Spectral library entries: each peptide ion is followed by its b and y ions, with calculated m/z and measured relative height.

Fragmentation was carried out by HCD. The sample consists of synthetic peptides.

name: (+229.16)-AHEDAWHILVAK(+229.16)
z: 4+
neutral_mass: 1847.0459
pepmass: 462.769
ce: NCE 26
mz_array: [538.759,546.381,447.313,359.509,659.465,397.203,434.898,595.301,376.276,939.452,438.266,651.843,219.637,341.672,467.921,284.158,470.230,641.379,753.373,772.549,273.694,301.207,330.236,377.190,455.308,682.336,701.377,705.901,583.866]
intensity_array: [100,67,65,37,36,35,27,21,18,17,9,8,7,6,6,4,4,4,4,3,2,2,2,2,2,2,2,2,1]
assignment: ["b7++","y3","y2","b7+++","y4","b8+++","b9+++","b8++","y1","b6","b2","b9++","b2++","b4++","b10+++","b3++","b6++","y9++","b5","y5","y3++","b1","y4++","b5++","y6++","b4","b10++","y10++","y8++"]

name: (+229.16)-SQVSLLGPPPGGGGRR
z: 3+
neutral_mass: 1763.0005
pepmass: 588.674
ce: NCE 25
mz_array: [425.736,454.246,377.209,175.119,544.329,510.789,328.683,445.263,559.306,251.646,502.284,317.202,194.624]
intensity_array: [100,68,40,25,18,15,14,7,7,3,3,2,1]
assignment: ["y9++","y10++","y8++","y1","b3","y11++","y7++","y4","y6","y5++","y5","b1","y3++"]

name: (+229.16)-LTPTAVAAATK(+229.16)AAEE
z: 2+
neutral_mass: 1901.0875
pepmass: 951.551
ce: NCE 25
mz_array: [444.302,878.024,343.254,813.503,777.985,742.466,812.508,1090.594,1458.800,713.440,877.483,883.545,948.520,1019.557,954.582,642.402,780.428,1025.619,1189.663,729.904,776.435,1126.667,1260.700]
intensity_array: [100,82,49,41,37,28,21,17,16,14,13,11,11,10,8,7,6,6,6,5,4,4,3]
assignment: ["b2","b14++","b1","b13++","b12++","b11++","b6","y9","y13","b5","y6","b7","y7","y8","b8","b4","y14++","b9","y10","y13++","y5","b10","y11"]

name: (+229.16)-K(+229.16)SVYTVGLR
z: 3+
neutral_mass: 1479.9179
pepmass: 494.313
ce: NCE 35
mz_array: [175.119,597.368,519.323,387.268,468.800,337.734,708.404,568.858,294.218,894.504,653.910,545.341,444.293,345.224,807.472,1037.640,1193.729,288.203,587.428,674.460,773.529,936.592]
intensity_array: [100,99,78,41,40,32,27,26,21,19,18,16,10,9,7,4,4,2,2,2,2,2]
assignment: ["y1","b7++","b5++","b3++","b4++","b2++","y6","b6++","b1++","y8","b8++","y5","y4","y3","y7","b5","b7","y2","b1","b2","b3","b4"]

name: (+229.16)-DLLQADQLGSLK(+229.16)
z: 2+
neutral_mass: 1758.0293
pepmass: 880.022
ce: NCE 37
mz_array: [345.197,376.276,458.281,633.413,885.488,571.365,699.424,874.556,746.497,1013.547,1060.620,489.360,1414.847,576.392,989.583,770.461,1188.679,1126.631,1301.763,1183.652,1270.684,1383.768]
intensity_array: [100,39,36,32,30,27,25,21,14,14,14,12,12,11,11,10,8,7,6,4,4,2]
assignment: ["b1","y1","b2","y4","b6","b3","b4","y6","y5","b7","y8","y2","y11","y3","y7","b5","y9","b8","y10","b9","b10","b11"]

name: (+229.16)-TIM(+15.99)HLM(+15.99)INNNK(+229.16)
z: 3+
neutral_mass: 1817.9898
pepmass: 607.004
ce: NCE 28
mz_array: [494.762,718.405,364.702,421.244,831.489,604.362,728.396,490.319,551.304,376.276,608.325,978.524,591.337,546.308,665.346,841.480,489.766,722.368,416.248,444.302,359.706,614.837,1091.608]
intensity_array: [100,60,54,45,45,43,31,27,25,24,24,17,16,13,9,8,7,5,4,4,3,3,2]
assignment: ["b6++","y4","b4++","b5++","y5","y3","b4","y2","b7++","y1","b8++","y6","b3","y7++","b9++","b5","y6++","b10++","y5++","b2","y4++","y8++","y7"]

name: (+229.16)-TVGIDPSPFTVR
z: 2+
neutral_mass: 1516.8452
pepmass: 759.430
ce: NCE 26
mz_array: [803.441,715.419,331.218,175.119,430.286,1088.573,600.392,899.504,487.308,1187.642,918.468,619.356,1143.625,1343.741]
intensity_array: [100,95,7,5,5,5,4,4,3,3,2,1,1,1]
assignment: ["y7","b5","b1","y1","b2","y10","b4","b7","b3","y11","y8","y5","b9","b11"]

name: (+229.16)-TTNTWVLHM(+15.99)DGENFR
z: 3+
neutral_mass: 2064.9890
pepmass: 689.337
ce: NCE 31
mz_array: [647.356,833.435,932.504,1045.588,511.211,622.294,737.321,884.357,1021.416,591.827,567.753,1134.500,175.119,436.230,546.308,665.345,722.858]
intensity_array: [100,92,92,92,85,62,54,54,46,38,31,31,15,15,15,15,15]
assignment: ["b4","b5","b6","b7","y8++","y5","y6","y7","y8","b8++","y9++","y9","y1","y3","b3","b9++","b10++"]

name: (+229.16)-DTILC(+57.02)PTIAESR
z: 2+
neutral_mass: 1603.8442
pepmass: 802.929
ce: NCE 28
mz_array: [262.151,832.444,345.197,672.413,773.415,559.329,1046.530,933.446,446.245,1343.708,175.119,1260.662,1143.628,1030.544,1159.614,462.231,1214.665,1430.740]
intensity_array: [100,64,60,54,54,53,50,42,36,33,31,31,14,13,13,11,9,9]
assignment: ["y2","b5","b1","b4","y7","b3","y9","y8","b2","b10","y1","y11","b8","b7","y10","y4","b9","b11"]

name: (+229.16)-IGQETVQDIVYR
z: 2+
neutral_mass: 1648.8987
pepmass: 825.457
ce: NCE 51
mz_array: [175.119,657.377,528.334,343.254,400.276,550.335,758.425,338.182,437.251,857.493,1100.578,665.362,985.552,892.489,1307.659,993.536]
intensity_array: [100,63,56,48,43,36,34,23,12,8,8,3,3,2,2,1]
assignment: ["y1","b4","b3","b1","b2","y4","b5","y2","y3","b6","b8","y5","b7","y7","y11","y8"]

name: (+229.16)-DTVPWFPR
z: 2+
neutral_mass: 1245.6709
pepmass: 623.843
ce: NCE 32
mz_array: [545.313,828.445,702.372,902.488,975.514,345.197,446.245,272.172,175.119,801.441,642.366,419.240,1072.567]
intensity_array: [100,60,58,56,51,50,34,30,21,18,9,7,5]
assignment: ["b3","b5","y5","y7","b6","b1","b2","y2","y1","y6","b4","y3","b7"]

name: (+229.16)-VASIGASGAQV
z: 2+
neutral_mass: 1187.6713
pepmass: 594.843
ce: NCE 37
mz_array: [657.413,487.308,600.392,728.450,872.504,815.482,943.541,400.276,246.145,329.239,118.086,317.182,1071.600]
intensity_array: [100,53,51,50,48,26,24,20,17,14,5,2,1]
assignment: ["b5","b3","b4","b6","b8","b7","b9","b2","y2","b1","y1","y3","b10"]

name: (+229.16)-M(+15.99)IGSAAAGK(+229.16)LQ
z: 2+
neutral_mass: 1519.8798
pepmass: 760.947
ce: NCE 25
mz_array: [687.913,377.206,631.371,490.290,674.440,745.477,816.514,1031.605,1144.689,776.417]
intensity_array: [100,40,40,20,20,20,20,20,20,10]
assignment: ["b10++","b1","b9++","b2","y4","y5","y6","y9","y10","b6"]